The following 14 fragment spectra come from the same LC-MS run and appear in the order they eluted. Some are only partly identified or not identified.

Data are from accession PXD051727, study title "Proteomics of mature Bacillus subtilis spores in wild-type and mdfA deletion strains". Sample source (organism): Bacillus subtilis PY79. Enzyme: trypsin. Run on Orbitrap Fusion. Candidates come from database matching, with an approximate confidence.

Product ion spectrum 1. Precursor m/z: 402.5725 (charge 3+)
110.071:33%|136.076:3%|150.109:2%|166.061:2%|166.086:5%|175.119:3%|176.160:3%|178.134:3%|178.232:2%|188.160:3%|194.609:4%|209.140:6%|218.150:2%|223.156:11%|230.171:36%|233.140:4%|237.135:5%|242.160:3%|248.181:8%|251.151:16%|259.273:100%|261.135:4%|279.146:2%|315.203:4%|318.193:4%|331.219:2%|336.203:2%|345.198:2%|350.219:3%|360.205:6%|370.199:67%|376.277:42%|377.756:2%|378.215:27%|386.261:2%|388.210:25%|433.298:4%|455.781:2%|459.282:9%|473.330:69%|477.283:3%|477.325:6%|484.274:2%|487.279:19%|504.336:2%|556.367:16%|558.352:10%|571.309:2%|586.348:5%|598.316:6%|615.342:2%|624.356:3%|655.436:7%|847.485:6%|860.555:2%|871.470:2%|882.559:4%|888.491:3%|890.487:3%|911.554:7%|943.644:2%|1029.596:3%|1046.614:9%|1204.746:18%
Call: HIHVVM(ox)PK(tmt)
Estimated confidence: very strong, 99%
Annotation: {"Imm-H": 110.071, "b3^2": 194.609, "int(HV-CO)": 209.140, "a2": 223.156, "cleaved tag": 230.171, "b2-H2O": 233.140, "int(HV)": 237.135, "b2": 251.151, "int(HVV)": 336.203, "int(IHV)": 350.219, "b3-H2O": 370.199, "y1": 376.277, "b3": 388.210, "a4": 459.282, "y2": 473.330, "b4": 487.279, "y3-CH4SO": 556.367, "a5": 558.352, "b5": 586.348, "y4-CH4SO": 655.436}

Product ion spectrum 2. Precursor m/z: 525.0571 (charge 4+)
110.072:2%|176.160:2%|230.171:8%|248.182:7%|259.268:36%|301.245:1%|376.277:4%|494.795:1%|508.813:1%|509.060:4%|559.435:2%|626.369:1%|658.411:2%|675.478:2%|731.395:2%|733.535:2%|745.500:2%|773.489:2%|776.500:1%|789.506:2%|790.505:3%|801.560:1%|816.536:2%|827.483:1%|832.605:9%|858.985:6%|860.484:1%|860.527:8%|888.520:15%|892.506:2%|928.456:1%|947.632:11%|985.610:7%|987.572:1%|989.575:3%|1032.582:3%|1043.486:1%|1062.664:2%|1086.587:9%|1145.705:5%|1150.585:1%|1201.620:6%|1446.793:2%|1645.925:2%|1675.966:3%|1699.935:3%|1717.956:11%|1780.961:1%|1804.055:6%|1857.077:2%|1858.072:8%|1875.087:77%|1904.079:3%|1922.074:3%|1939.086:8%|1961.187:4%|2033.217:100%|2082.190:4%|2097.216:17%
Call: (tmt)-K(tmt)GEDM(ox)N(deam)DVK(tmt)K(tmt)
Estimated confidence: strong, 90%
Annotation: {"cleaved tag": 230.171, "y1": 376.277, "precursor-CH4SO^4": 509.060, "a1": 559.435, "y2": 733.535, "a3": 745.500, "b3": 773.489, "y3": 832.605, "a4": 860.527, "b4": 888.520, "y4": 947.632, "y5": 1062.664, "b6-CH4SO": 1086.587, "b6": 1150.585, "b7-CH4SO": 1201.620, "y9-CH4SO": 1446.793, "precursor": 2097.216}

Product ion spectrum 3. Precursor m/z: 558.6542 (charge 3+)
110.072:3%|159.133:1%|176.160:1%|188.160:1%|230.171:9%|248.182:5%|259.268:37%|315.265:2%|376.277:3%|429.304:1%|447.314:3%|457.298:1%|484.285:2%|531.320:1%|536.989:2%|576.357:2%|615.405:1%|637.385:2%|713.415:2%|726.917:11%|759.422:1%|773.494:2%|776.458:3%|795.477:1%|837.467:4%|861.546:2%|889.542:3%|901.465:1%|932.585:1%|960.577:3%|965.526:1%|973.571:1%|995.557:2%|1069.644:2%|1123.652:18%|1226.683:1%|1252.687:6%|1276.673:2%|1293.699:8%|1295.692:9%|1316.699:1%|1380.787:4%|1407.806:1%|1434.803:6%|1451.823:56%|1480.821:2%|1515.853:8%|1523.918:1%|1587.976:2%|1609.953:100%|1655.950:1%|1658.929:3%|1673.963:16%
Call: no peptide assigned

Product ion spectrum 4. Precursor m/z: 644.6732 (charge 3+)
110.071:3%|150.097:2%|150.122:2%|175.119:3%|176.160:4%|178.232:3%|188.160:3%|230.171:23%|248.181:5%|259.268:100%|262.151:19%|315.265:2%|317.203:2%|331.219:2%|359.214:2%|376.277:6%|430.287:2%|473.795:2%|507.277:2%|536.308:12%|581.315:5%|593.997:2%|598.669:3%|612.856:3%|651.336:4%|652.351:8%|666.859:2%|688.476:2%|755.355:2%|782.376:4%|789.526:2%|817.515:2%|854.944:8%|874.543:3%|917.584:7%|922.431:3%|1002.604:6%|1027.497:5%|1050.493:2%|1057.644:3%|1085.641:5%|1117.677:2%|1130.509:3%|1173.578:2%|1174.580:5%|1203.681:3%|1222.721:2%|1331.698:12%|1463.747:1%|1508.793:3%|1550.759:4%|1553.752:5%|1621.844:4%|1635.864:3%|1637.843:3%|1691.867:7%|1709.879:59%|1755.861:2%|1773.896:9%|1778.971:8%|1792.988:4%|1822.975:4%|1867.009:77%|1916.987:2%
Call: (tmt)-EK(tmt)TGAGM(ox)MDC(cam)K(tmt) isolated at M+1
Estimated confidence: strong, 85%
Annotation: {"cleaved tag": 230.171, "a1": 331.219, "b1": 359.214, "y1": 376.277, "y2": 536.308, "y3": 651.336, "a2": 688.476, "y4": 782.376, "a3": 789.526, "b3": 817.515, "b4": 874.543, "y6-CH4SO": 922.431, "b6": 1002.604, "y8-CH4SO": 1050.493, "b7-CH4SO": 1085.641, "b9-CH4SO": 1331.698, "y10-CH4SO": 1508.793}

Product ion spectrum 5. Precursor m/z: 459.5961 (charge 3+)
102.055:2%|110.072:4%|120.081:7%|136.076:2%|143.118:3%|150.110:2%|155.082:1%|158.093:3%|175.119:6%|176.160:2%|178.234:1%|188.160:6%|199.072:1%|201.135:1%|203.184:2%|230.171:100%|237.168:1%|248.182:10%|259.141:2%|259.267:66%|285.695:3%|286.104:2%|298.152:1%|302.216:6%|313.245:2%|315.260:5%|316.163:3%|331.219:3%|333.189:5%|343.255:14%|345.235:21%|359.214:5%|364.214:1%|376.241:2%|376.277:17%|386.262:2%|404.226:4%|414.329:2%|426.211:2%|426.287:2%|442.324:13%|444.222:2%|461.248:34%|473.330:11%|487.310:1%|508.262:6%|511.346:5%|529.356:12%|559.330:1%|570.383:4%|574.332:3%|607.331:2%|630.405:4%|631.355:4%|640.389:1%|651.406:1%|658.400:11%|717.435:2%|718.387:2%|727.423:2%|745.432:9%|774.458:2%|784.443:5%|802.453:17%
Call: (tmt)-IVSESGIGAGTR isolated at M+1
Estimated confidence: very strong, 99%
Annotation: {"Imm-E": 102.055, "y1-NH3": 158.093, "y1": 175.119, "cleaved tag": 230.171, "y2-NH3": 259.141, "a1": 315.260, "y3-NH3": 316.163, "y3": 333.189, "b1": 343.255, "y4": 404.226, "a2": 414.329, "b2": 442.324, "y5-NH3": 444.222, "y5": 461.248, "y11-H2O^2": 508.262, "b3-H2O": 511.346, "b3": 529.356, "y6": 574.332, "a4": 630.405, "y7": 631.355, "b4-H2O": 640.389, "b4": 658.400, "a5": 717.435, "y8": 718.387, "b5-H2O": 727.423, "b5": 745.432, "a6": 774.458, "b6-H2O": 784.443, "b6": 802.453}

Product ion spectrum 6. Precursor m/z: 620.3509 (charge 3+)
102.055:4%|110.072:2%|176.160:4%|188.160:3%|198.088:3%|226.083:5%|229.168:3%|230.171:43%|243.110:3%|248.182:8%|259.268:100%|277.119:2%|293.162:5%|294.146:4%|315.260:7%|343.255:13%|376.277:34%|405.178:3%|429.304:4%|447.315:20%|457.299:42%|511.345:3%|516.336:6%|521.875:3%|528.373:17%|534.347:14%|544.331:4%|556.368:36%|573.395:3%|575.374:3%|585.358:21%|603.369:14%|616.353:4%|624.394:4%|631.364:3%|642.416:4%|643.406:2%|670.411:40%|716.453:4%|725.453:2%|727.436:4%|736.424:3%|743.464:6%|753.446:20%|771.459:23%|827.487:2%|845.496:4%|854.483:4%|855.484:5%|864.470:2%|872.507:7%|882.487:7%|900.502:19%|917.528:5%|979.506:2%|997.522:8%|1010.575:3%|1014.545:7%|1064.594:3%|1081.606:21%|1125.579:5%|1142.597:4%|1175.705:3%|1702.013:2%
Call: (tmt)-INVNTENQ(-nh3)ISSAK(tmt)
Estimated confidence: weak, 55%
Competing matches: (tmt)-INVNTEN(-nh3)QISSAK(tmt) (very weak, 20%)
Localization is not certain.
Annotation (best match): {"Imm-E": 102.055, "int(NQ(-nh3)-CO)": 198.088, "int(NQ(-nh3))": 226.083, "cleaved tag": 230.171, "a1": 315.260, "b1": 343.255, "y1": 376.277, "a2": 429.304, "y2": 447.315, "b2": 457.299, "y3-H2O": 516.336, "a3": 528.373, "y3": 534.347, "b3": 556.368, "y4-H2O": 603.369, "a4": 642.416, "b4": 670.411, "y5-H2O": 716.453, "a5": 743.464, "b5-H2O": 753.446, "b5": 771.459, "y6-H2O": 827.487, "y6": 845.496, "a6": 872.507, "b6-H2O": 882.487, "b6": 900.502, "b7-NH3": 997.522, "b7": 1014.545, "b8": 1125.579}

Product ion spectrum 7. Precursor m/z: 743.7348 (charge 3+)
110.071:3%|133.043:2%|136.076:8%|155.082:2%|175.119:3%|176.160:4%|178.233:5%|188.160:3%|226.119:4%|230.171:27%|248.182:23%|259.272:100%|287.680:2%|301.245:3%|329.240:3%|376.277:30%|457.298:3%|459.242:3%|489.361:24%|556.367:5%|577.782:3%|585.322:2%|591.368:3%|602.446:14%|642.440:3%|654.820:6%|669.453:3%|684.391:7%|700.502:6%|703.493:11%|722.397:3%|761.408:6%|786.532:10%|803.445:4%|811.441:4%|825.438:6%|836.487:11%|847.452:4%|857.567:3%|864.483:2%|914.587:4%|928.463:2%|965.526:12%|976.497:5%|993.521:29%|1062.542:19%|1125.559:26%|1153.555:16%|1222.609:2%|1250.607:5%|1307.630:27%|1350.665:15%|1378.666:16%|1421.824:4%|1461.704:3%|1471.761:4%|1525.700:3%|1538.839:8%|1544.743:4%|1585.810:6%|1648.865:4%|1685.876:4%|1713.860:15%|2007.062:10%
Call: (tmt)-SREVYEC(cam)PGAM(ox)TLIK(tmt) isolated at M+1
Estimated confidence: very strong, 99%
Annotation: {"Imm-C(cam)": 133.043, "Imm-Y": 136.076, "int(PGA)": 226.119, "cleaved tag": 230.171, "y1": 376.277, "y2": 489.361, "b3-NH3": 585.322, "y3": 602.446, "b4-NH3": 684.391, "y4": 703.493, "y5-CH4SO": 786.532, "a5": 836.487, "b5-NH3": 847.452, "y6-CH4SO": 857.567, "b5": 864.483, "y7-CH4SO": 914.587, "a6": 965.526, "b6-NH3": 976.497, "b6": 993.521, "a7": 1125.559, "b7": 1153.555, "a8": 1222.609, "b8": 1250.607, "b9": 1307.630, "a10": 1350.665, "b10": 1378.666, "b11-CH4SO": 1461.704, "b11": 1525.700}

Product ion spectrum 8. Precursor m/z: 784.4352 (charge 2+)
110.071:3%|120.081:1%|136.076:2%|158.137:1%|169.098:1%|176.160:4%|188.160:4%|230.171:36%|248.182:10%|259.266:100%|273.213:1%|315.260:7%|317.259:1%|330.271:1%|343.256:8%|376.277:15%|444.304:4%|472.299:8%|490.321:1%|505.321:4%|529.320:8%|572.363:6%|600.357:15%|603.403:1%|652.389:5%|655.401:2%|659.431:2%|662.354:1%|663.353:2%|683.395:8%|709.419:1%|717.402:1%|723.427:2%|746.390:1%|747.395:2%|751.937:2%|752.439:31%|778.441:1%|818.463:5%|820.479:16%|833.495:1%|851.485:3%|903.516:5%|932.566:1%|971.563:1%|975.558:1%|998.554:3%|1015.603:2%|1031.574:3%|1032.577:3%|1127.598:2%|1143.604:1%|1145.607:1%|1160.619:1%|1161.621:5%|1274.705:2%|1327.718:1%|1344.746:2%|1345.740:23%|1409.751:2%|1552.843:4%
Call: (tmt)-LEGAM(ox)PAFEK(tmt) isolated at M+1
Estimated confidence: very strong, 99%
Annotation: {"Imm-F": 120.081, "cleaved tag": 230.171, "a1": 315.260, "b1": 343.256, "y1": 376.277, "a2": 444.304, "b2": 472.299, "y2": 505.321, "b3": 529.320, "a4": 572.363, "b4": 600.357, "y3": 652.389, "b5-CH4SO": 683.395, "y4": 723.427, "b5": 747.395, "precursor-CH4SO^2": 751.937, "precursor-CH4SO^2+i": 752.439, "y5": 820.479, "b7-CH4SO": 851.485, "y6-CH4SO": 903.516, "b8-CH4SO": 998.554, "y8-CH4SO": 1031.574, "y8-CH4SO+i": 1032.577, "b9-CH4SO": 1127.598, "y9-CH4SO": 1160.619, "y9-CH4SO+i": 1161.621}

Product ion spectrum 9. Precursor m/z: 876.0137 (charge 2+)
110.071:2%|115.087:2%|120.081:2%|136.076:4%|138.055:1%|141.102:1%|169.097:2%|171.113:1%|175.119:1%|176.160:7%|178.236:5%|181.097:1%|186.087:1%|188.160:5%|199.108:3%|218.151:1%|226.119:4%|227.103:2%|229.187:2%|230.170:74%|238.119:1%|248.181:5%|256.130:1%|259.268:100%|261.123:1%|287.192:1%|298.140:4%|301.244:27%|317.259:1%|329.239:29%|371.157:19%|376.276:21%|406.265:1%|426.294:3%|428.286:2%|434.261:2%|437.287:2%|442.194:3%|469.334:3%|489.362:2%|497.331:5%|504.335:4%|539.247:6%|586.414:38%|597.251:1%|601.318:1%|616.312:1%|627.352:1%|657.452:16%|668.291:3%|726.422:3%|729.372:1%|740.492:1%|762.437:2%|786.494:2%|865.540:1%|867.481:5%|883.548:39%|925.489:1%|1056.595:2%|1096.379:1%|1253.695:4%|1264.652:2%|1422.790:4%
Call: (tmt)-VPAPTGDPEAPLK(tmt) isolated at M+1
Estimated confidence: very strong, 99%
Annotation: {"cleaved tag": 230.170, "int(PTG-H2O)": 238.119, "int(PTG)": 256.130, "int(PEA)": 298.140, "a1": 301.244, "b1": 329.239, "int(PTGD)": 371.157, "y1": 376.276, "b2": 426.294, "a3": 469.334, "y2": 489.362, "b3": 497.331, "int(PAPTGD)": 539.247, "y3": 586.414, "int(PTGDPE)": 597.251, "y10^2": 627.352, "y4": 657.452, "y5": 786.494, "y6-H2O": 865.540, "b7": 867.481, "y6": 883.548, "y10": 1253.695}

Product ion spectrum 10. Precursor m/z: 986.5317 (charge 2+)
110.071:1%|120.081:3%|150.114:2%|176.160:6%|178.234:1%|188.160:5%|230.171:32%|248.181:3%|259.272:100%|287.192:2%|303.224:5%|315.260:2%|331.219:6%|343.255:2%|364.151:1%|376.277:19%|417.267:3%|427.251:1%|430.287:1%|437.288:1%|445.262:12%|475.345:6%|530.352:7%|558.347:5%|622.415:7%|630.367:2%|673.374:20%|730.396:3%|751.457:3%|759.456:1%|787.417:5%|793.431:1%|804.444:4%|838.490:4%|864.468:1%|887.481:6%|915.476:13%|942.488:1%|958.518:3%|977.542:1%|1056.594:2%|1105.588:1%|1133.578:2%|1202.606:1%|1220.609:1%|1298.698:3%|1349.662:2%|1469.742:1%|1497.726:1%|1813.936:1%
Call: (tmt)-TNIDGGQAFSEFVK(tmt) isolated at M+1
Estimated confidence: very strong, 99%
Annotation: {"Imm-F": 120.081, "cleaved tag": 230.171, "a1": 303.224, "b1": 331.219, "int(FSE)": 364.151, "y1": 376.277, "a2": 417.267, "b2-H2O": 427.251, "b2": 445.262, "y2": 475.345, "a3": 530.352, "b3": 558.347, "y3": 622.415, "b4": 673.374, "b5": 730.396, "y4": 751.457, "b6": 787.417, "y5": 838.490, "a7": 887.481, "b7": 915.476, "y7": 1056.594, "a9": 1105.588, "b9": 1133.578, "b10-H2O": 1202.606, "b10": 1220.609, "y10": 1298.698, "b11": 1349.662}

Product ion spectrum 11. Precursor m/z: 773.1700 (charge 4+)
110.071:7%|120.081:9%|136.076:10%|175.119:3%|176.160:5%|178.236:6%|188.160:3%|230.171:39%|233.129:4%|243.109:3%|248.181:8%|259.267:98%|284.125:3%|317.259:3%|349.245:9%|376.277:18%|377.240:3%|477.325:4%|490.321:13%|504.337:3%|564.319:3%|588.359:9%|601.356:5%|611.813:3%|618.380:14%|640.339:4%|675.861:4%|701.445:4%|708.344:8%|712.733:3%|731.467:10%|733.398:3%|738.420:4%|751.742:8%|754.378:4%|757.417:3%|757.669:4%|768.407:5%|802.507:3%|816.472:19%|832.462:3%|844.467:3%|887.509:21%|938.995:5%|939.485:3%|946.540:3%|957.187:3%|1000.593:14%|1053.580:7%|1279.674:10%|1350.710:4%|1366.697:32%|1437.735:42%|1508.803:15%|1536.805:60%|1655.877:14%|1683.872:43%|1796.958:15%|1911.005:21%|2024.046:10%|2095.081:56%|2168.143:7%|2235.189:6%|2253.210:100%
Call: (tmt)-AYEN(deam)K(tmt)EGDAVFINVNYAIQNK(tmt) isolated at M+1
Estimated confidence: strong, 85%
Annotation: {"Imm-F": 120.081, "Imm-Y": 136.076, "cleaved tag": 230.171, "y1": 376.277, "y2": 490.321, "y3-NH3": 601.356, "y3": 618.380, "b4": 708.344, "y4": 731.467, "y5": 802.507, "b8": 1366.697, "b9": 1437.735, "a10": 1508.803, "b10": 1536.805, "a11": 1655.877, "b11": 1683.872, "b12": 1796.958, "b13": 1911.005}

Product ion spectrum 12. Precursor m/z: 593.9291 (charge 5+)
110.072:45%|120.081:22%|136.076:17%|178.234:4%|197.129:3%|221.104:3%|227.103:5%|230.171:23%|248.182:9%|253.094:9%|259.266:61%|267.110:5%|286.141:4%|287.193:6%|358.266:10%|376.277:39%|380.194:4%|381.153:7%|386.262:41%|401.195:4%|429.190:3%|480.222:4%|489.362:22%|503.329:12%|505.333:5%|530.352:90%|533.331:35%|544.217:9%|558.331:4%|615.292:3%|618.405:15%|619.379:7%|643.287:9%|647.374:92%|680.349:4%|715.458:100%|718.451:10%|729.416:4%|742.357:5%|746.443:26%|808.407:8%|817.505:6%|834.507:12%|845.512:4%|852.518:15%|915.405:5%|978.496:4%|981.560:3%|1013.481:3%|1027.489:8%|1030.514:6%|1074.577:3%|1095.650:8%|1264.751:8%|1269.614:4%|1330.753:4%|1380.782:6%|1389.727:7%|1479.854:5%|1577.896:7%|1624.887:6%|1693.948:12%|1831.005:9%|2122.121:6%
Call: (tmt)-GVFNVVYGAHDVVN(deam)GILEHPEIK(tmt)
Estimated confidence: strong, 90%
Annotation: {"Imm-H": 110.072, "Imm-F": 120.081, "Imm-Y": 136.076, "int(PE)": 227.103, "cleaved tag": 230.171, "int(HD)": 253.094, "int(EH)": 267.110, "int(N(deam)GI)": 286.141, "b1": 287.193, "a2": 358.266, "y1": 376.277, "int(LEH)": 380.194, "int(GAHD)": 381.153, "b2": 386.262, "int(YGAH)": 429.190, "y2": 489.362, "a3": 505.333, "b3": 533.331, "y3": 618.405, "a4": 619.379, "b4": 647.374, "y4": 715.458, "a5": 718.451, "b5-NH3": 729.416, "b5": 746.443, "y5-H2O": 834.507, "b6": 845.512, "y5": 852.518, "y6": 981.560, "y9": 1264.751}

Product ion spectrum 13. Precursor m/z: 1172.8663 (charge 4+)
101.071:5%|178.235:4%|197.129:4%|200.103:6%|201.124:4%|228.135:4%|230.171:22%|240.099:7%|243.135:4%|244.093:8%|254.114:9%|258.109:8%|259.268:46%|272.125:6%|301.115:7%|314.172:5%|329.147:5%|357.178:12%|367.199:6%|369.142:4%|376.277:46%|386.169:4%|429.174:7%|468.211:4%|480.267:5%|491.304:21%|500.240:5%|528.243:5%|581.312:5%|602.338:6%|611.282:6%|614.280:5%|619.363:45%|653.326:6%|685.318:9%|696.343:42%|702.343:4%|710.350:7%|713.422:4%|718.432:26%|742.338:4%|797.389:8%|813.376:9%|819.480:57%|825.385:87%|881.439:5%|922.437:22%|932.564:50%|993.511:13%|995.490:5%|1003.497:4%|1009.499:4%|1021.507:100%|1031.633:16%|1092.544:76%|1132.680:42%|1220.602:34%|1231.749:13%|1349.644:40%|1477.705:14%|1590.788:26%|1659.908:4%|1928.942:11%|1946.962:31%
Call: (tmt)-SYTDEPVAQEQLDQIIEAVQSAPSSIN(deam)GQQVTVITVQDK(tmt)
Estimated confidence: weak, 55%
Competing matches: (tmt)-SYTDEPVAQEQLDQIIEAVQSAPSSINGQQVTVITVQDK(tmt) isolated at M+1 (very weak, 30%)
The 1 Da shift has two readings: isotope or deamidation.
Annotation (best match): {"Imm-Q": 101.071, "int(PV)": 197.129, "int(AQ)": 200.103, "int(SI)": 201.124, "int(VQ)": 228.135, "cleaved tag": 230.171, "int(QE-H2O)": 240.099, "int(IE)": 243.135, "int(DQ)": 244.093, "int(PSS-H2O)": 254.114, "int(QE)": 258.109, "int(PSS)": 272.125, "int(N(deam)GQ)": 301.115, "int(IEA)": 314.172, "int(AQE)": 329.147, "int(QLD)": 357.178, "y1": 376.277, "int(QEQ)": 386.169, "int(N(deam)GQQ)": 429.174, "b2": 480.267, "y2": 491.304, "int(PSSIN(deam))": 500.240, "b3": 581.312, "y3-NH3": 602.338, "y3": 619.363, "int(PVAQEQ)": 653.326, "b4": 696.343, "y4": 718.432, "a5": 797.389, "y5": 819.480, "b5": 825.385, "b6": 922.437, "y6": 932.564, "a7": 993.511, "b7-H2O": 1003.497, "b7": 1021.507, "y7": 1031.633, "b8": 1092.544, "y8": 1132.680, "b9": 1220.602, "y9": 1231.749, "b10": 1349.644, "b11": 1477.705, "b12": 1590.788, "y13": 1659.908, "b15-H2O": 1928.942, "b15": 1946.962}

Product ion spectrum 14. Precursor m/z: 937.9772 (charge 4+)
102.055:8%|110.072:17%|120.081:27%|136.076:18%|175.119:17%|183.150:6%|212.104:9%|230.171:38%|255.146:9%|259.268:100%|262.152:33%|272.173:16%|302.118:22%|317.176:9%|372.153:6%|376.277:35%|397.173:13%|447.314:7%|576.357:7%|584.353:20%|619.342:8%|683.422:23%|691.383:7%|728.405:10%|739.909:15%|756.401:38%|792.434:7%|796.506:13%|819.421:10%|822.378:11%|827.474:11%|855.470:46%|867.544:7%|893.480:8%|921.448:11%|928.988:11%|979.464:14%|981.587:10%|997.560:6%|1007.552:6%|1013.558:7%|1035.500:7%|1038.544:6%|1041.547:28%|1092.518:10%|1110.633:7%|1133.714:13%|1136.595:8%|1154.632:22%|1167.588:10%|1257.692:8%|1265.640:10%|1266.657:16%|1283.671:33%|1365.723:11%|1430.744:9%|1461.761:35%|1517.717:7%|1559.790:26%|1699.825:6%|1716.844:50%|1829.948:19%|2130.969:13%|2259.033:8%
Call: (tmt)-GQFGHVWIEFEPNEEGAGFEFENAIVGGVVPR isolated at M+2
Estimated confidence: strong, 85%
Competing matches: (tmt)-GQFGHVWIEFEPN(deam)EEGAGFEFENAIVGGVVPR isolated at M+1 (very weak, 5%)
The 1 Da shift has two readings: isotope or deamidation.
Annotation (best match): {"Imm-E": 102.055, "Imm-H": 110.072, "Imm-F": 120.081, "y1": 175.119, "int(PN)": 212.104, "cleaved tag": 230.171, "y2-NH3": 255.146, "y2": 272.173, "y6": 584.353, "b4": 619.342, "y7": 683.422, "a5": 728.405, "b5": 756.401, "y8": 796.506, "a6": 827.474, "b6": 855.470, "y9": 867.544, "y10": 981.587, "a7": 1013.558, "b7": 1041.547, "y11": 1110.633, "b8": 1154.632, "y12": 1257.692, "b9-NH3": 1266.657, "b9": 1283.671, "b10": 1430.744, "b11": 1559.790}